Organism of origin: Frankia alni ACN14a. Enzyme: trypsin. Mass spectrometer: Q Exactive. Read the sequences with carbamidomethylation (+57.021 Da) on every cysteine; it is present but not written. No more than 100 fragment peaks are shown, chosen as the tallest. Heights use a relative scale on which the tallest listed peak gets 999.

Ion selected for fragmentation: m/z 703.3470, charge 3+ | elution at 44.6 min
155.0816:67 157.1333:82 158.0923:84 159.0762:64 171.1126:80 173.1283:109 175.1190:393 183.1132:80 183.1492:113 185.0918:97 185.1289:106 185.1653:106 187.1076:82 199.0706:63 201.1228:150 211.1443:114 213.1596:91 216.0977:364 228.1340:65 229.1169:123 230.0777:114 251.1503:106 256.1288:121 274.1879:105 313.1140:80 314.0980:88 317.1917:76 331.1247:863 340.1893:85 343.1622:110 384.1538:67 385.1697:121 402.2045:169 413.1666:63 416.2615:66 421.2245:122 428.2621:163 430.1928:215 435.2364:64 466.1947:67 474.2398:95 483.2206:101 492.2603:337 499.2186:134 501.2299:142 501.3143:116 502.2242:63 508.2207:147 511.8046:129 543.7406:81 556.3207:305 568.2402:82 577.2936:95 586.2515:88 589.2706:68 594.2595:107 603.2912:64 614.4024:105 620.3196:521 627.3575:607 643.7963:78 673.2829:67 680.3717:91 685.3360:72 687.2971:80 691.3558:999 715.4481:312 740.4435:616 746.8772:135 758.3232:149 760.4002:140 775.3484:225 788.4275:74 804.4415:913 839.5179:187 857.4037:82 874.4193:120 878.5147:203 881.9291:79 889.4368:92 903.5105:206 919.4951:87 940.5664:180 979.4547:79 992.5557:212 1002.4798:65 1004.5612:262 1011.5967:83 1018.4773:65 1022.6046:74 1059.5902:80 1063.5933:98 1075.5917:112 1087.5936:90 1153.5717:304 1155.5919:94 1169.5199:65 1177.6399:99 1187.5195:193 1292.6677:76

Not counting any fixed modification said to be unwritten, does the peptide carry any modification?
Yes, the following: oxidation on M19.

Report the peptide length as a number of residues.
Its length is 21 residues.

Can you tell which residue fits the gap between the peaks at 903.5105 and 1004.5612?
The residue matching the gap of 101.0507 is threonine (T), residue mass 101.0477.

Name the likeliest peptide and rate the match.
TNDVAGDGTTTATVLAQAM[+15.9949]VR
Est. probability: 99%

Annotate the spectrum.
691.3558 y6+
804.4415 y7+
331.1247 b3+
740.4435 y7-CH4SO+
627.3575 y6-CH4SO+
620.3196 y5+
175.1190 y1+
216.0977 b2+
492.2603 y4+
556.3207 y5-CH4SO+
1004.5612 y9+
430.1928 b4+
903.5105 y8+
1187.5195 b13-H2O+
428.2621 y4-CH4SO+
501.2299 b5+
421.2245 y3+
230.0777 int. GDG
1075.5917 y10+
343.1622 int. DVAG
274.1879 y2+
483.2206 b5-H2O+
314.0980 b3-NH3+
158.0923 y1-NH3+
1011.5967 y10-CH4SO+
313.1140 b3-H2O+
673.2829 b7+
228.1340 int. VAG
603.2912 y5-NH3+
413.1666 b4-NH3+
199.0706 b2-NH3+
Likely interfering peptide: RTPPEVPAAPAPPAAPPVFVK, charge 3, m/z 703.73; its peaks: b6+ 680.3717, b9+ 919.4951, y10+ 1022.6046, b11+ 1087.5936